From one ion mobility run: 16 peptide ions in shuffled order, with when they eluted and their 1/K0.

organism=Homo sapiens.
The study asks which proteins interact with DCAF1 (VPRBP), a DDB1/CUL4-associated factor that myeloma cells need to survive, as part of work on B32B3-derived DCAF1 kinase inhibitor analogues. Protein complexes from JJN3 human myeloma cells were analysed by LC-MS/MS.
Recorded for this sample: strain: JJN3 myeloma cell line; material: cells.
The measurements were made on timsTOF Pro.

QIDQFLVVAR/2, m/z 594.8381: 79.9 min, 1/K0 0.896
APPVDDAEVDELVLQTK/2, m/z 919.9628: 89.9 min, 1/K0 1.128
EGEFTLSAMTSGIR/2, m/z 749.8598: 89.8 min, 1/K0 1.018
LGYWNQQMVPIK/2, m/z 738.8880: 86.6 min, 1/K0 1.004
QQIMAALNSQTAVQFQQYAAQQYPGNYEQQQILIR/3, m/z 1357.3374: 103.3 min, 1/K0 1.196
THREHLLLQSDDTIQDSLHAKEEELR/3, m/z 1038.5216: 110.0 min, 1/K0 1.075
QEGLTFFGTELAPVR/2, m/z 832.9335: 98.5 min, 1/K0 1.038
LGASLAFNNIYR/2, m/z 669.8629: 82.3 min, 1/K0 0.961
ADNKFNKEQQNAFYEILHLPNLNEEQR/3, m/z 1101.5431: 93.2 min, 1/K0 1.055
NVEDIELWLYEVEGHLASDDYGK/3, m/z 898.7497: 114.2 min, 1/K0 0.954
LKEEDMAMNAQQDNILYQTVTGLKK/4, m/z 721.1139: 90.3 min, 1/K0 0.923
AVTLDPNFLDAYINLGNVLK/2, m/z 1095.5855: 115.3 min, 1/K0 1.280
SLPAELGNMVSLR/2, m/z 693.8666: 92.6 min, 1/K0 0.965
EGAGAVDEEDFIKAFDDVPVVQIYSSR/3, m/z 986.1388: 110.2 min, 1/K0 1.046
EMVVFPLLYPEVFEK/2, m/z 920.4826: 113.3 min, 1/K0 1.128
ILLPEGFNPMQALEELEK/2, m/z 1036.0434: 115.2 min, 1/K0 1.214